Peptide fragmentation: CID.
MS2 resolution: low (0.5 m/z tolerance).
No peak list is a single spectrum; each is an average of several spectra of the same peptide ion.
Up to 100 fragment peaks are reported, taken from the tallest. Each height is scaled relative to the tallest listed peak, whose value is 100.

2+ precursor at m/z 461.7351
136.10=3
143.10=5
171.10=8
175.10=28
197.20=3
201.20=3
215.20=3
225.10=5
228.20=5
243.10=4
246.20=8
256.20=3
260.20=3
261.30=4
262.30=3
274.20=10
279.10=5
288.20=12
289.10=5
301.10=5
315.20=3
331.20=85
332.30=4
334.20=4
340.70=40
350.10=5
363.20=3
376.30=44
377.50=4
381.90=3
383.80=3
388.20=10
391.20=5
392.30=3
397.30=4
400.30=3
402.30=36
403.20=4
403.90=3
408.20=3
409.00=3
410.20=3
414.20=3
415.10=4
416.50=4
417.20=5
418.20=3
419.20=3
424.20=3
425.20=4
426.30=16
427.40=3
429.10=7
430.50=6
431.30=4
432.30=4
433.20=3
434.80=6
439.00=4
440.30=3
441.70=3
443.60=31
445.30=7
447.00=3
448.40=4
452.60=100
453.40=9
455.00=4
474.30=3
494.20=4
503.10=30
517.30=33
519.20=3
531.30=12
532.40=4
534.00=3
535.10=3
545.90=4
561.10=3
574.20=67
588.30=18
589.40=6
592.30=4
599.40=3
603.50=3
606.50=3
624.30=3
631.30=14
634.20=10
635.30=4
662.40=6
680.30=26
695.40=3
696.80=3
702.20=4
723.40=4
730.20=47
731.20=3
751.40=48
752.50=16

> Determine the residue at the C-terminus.
It is arginine (R).

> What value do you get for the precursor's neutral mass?
Applying (m/z − 1.00728) × 2 yields 921.456 Da.

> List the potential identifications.
EIYDAGVR
Assignment confidence: 99%

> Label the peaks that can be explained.
136.10: imm(Y)
175.10: y1
215.20: a2
225.10: b2-H2O
243.10: b2
256.20: y2-H2O
274.20: y2
331.20: y3
340.70: y6++
388.20: b3-H2O
402.30: y4
403.20: y4 iso1
452.60: parent-H2O++
517.30: y5
592.30: b5
631.30: b6-H2O
680.30: y6

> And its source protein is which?
Probable T-complex protein 1 subunit theta (cct8, P78921), residues 282 to 289.

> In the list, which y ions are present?
y1, y2, y3, y4, y5 and y6.

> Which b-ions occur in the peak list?
b2 and b5.